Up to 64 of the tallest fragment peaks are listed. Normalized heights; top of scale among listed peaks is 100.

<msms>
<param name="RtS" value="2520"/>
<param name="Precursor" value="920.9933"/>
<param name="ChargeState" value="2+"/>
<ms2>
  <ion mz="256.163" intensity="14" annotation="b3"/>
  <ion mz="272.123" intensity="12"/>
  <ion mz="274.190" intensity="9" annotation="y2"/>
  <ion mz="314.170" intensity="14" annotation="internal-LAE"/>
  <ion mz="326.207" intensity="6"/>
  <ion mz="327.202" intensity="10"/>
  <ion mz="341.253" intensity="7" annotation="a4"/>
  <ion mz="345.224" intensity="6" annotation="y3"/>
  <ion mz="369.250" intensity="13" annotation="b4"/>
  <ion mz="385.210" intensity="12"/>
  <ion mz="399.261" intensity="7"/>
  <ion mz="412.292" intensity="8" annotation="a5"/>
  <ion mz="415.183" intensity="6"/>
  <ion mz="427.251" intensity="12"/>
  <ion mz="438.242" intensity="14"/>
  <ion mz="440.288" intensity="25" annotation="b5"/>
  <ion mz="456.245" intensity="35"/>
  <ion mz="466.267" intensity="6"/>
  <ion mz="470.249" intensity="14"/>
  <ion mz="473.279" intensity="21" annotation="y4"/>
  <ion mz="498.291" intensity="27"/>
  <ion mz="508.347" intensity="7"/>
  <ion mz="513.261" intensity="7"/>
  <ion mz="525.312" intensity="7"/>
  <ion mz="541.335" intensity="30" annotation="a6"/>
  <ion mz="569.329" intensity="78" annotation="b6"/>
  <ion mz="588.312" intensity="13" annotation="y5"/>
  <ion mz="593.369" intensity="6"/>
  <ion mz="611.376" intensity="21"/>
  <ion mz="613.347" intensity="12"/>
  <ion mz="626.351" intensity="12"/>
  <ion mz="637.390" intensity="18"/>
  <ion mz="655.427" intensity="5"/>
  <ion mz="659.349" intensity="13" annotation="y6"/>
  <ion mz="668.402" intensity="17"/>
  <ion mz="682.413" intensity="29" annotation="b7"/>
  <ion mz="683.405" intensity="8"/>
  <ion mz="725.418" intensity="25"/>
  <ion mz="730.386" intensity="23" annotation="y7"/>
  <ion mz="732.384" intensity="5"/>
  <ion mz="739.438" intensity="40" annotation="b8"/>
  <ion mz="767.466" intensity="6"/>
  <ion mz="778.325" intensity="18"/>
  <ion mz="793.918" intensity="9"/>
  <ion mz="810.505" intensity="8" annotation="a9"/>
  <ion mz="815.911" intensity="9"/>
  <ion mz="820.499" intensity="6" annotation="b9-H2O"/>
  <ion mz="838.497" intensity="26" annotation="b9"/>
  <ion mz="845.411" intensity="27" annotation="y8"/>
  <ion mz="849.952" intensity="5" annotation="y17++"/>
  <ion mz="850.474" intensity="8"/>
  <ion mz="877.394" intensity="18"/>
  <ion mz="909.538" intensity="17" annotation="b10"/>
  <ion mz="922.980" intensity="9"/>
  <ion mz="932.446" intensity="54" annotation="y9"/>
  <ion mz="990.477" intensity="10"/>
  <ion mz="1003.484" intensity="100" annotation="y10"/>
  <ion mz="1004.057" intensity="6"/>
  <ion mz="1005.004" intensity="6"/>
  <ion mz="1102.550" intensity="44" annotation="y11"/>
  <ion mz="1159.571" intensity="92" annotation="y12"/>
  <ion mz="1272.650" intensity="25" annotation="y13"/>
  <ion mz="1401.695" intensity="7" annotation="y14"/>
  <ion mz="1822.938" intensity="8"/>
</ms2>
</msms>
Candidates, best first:
- AALLAELGVASDAADQAVR: very high
Chemical formula: C78H133N23O28 | Calculated monoisotopic mass: 1839.9690 Da | Error: +1.6 ppm | Matched intensity: 64% | Bond coverage: 16 of 18 | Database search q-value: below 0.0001 | Protein's organism: Caulobacter vibrioides | Observed mass: 1839.972 Da | Stretches of unproven order: V18-R19

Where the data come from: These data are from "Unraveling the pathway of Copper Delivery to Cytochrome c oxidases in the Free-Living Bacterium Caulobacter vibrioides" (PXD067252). Sample origin: Caulobacter vibrioides NA1000. Experimental condition: strain: NA1000; material: whole cells. Peptides were generated by digestion with trypsin. MS/MS acquired on timsTOF Pro.